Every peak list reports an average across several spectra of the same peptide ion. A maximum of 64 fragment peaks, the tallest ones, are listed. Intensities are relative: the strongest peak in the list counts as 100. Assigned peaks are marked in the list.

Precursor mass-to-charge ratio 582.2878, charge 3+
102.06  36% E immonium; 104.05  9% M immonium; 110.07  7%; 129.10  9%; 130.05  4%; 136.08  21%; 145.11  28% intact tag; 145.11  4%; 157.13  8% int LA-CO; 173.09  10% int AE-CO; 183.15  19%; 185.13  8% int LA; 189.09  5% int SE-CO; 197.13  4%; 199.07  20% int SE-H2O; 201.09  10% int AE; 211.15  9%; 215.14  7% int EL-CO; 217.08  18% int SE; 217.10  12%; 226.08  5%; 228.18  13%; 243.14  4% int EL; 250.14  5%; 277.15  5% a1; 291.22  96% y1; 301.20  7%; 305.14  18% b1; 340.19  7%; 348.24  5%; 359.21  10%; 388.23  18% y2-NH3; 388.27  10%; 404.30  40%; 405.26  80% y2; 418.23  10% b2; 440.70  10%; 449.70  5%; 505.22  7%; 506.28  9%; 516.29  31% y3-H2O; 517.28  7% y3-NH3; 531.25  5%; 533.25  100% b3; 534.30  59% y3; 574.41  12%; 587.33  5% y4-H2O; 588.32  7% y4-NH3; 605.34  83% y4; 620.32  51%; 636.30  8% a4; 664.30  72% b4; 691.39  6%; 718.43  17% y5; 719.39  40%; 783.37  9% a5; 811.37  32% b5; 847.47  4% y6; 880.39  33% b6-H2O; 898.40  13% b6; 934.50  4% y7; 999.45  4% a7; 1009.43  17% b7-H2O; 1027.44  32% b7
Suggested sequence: [iTRAQ4plex]-C[Carbamidomethyl]LDMFSELAENK[iTRAQ4plex]
Chance of being right: 99%
Modified residues: an iTRAQ 4-plex tag on the N-terminus, carbamidomethylation on C1 and an iTRAQ 4-plex tag on K12
Calculated mass: 1743.8415 Da
Intensity explained: 73%
Cleavages seen: 11 of 11
Order not fixed by the main ion series: none

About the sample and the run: Sample from Plasmodium falciparum. The peptide ions were fragmented by HCD.